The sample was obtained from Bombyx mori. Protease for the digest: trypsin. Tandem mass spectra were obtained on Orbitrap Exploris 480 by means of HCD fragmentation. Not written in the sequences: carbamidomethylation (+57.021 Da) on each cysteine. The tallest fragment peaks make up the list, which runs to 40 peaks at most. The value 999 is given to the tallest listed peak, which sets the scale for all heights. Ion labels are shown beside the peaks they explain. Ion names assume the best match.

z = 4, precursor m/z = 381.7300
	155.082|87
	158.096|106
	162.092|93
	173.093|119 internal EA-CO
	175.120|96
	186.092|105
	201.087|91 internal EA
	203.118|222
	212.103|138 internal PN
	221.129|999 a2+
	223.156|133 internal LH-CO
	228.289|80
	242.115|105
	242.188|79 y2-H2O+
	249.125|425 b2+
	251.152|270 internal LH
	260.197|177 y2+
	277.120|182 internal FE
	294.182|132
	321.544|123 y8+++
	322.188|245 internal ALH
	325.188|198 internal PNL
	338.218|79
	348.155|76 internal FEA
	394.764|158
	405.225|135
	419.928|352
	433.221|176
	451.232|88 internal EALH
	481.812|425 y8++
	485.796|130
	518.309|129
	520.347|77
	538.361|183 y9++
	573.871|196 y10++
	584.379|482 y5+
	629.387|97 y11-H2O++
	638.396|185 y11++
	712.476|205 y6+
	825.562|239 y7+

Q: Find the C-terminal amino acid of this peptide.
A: Lysine, i.e. K.

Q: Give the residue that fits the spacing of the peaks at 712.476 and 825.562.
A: Observed difference: 113.086. Matching residue: leucine or isoleucine (L/I). Residue mass: 113.084.

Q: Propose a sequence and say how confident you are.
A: TFEALHLKPNLLK
Confidence: 99%

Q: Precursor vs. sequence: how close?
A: Referenced to the computed m/z of 381.7291, the error is +2.5 ppm.

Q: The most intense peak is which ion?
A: The ion a2+ accounts for m/z 221.129: the first 2 residues (TF), charge 1+, minus CO.